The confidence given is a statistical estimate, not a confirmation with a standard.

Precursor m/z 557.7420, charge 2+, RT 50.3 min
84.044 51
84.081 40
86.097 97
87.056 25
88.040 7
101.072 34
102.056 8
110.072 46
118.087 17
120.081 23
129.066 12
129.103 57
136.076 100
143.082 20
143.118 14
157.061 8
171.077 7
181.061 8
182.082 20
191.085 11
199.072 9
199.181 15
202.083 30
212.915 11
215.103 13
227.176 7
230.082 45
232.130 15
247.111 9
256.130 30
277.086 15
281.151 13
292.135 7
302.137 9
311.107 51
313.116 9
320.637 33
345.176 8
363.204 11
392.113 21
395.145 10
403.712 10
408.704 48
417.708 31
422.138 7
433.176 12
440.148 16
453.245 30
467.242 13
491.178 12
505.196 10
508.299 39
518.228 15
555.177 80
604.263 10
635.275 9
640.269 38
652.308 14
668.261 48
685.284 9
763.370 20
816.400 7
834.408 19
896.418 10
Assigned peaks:
84.044: immonium E-H2O
86.097: immonium L/I
87.056: immonium N
88.040: immonium D
101.072: immonium Q
102.056: immonium E
118.087: y1
136.076: immonium Y
215.103: y2-NH3
232.130: y2
247.111: b2-CH4SO
302.137: y3-NH3
311.107: b2
392.113: int. M(ox)ED
422.138: b3-H2O
440.148: b3
491.178: b4-CH4SO
505.196: int. M(ox)EDI
555.177: b4
604.263: b5-CH4SO
640.269: a5
668.261: b5
Putative peptide: YM(ox)EDIQSNV
Assignment confidence: almost certain
Modified residues: oxidation on M2; Chemical formula: C46H71N11O19S; Theoretical neutral mass: 1113.4648 Da; Mass error: +4.1 ppm; Cleavages seen: 6 of 8; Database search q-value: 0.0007; Taxon: Homo sapiens; Precursor neutral mass: 1113.469 Da; Order not shown by the fragments: Y1-M2, Q6-S7

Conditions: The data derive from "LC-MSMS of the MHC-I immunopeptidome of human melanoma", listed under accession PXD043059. Organism of origin: Homo sapiens. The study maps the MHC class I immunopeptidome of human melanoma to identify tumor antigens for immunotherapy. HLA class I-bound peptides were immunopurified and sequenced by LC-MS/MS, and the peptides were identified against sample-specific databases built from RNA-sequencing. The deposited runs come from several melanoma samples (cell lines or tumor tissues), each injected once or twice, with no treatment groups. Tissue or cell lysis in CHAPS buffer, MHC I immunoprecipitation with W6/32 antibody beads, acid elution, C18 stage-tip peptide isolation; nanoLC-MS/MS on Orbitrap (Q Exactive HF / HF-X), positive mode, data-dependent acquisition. Conditions of this sample: extract: MHC class I immunoprecipitated peptides. Prep note: protease digestion skipped.